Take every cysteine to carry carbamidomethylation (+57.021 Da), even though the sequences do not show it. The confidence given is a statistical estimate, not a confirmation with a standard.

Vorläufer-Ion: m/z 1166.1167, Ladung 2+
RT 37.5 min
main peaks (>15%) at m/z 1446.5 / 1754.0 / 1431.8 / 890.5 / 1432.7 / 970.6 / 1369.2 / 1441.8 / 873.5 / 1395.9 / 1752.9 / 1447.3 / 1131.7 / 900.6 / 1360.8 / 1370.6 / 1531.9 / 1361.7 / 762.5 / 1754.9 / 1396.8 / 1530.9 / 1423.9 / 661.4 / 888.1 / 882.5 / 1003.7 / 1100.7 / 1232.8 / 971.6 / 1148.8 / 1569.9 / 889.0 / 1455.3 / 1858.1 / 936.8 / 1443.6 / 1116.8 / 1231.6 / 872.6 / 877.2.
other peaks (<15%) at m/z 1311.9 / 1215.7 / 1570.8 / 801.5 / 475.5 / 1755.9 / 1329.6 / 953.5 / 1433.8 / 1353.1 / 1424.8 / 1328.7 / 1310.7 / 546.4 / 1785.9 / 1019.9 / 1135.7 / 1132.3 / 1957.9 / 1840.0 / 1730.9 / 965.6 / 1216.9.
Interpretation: SLVVDSSLVAEDLIQTDATINK
Confidence in the match: confident, 99%
PTMs: none | Chemical formula: C100H171N25O38 | Calculated monoisotopic mass: 2330.2217 Da | Precursor mass error: -1.2 ppm | Intensity explained: 47% | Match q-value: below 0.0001 | Measured neutral mass: 2330.219 Da | Order taken from the database: S1-S6, S7-L8, I20-K22
Peak annotations:
y4 475.5
y5 546.4
y6 661.4
y7 762.5
b8 801.5
b9-H2O 882.5
y8 890.5
b9 900.6
b10-H2O 953.5
b10 971.6
y9 1003.7
b11 1100.7
y10 1116.8
b12 1215.7
y11 1231.6
b13-H2O 1310.7
b13 1328.7
y12 1360.8
y12 isotope 1361.7
b14-H2O 1423.9
b14-H2O isotope 1424.8
y13 1431.8
y13 isotope 1432.7
b14 1441.8
y14 1530.9
y14 isotope 1531.9
b15 1569.9
b15 isotope 1570.8
y16 1730.9
b17 1785.9
b18-NH3 1840.0
b19 1957.9

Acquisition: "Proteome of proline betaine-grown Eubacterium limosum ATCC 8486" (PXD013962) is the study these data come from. The biological material was derived from Eubacterium limosum. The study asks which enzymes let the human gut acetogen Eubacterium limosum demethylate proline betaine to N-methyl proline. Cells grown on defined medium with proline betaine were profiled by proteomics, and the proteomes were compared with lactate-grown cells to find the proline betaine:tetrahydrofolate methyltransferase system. Sample details: strain: ATCC 8486; material: cells; medium: defined medium with 50 mM proline betaine; treatment: growth substrate proline betaine. Enzyme used for proteolysis: trypsin. The instrument was Orbitrap Fusion. Low-resolution MS/MS; allow 0.5 m/z on fragment masses.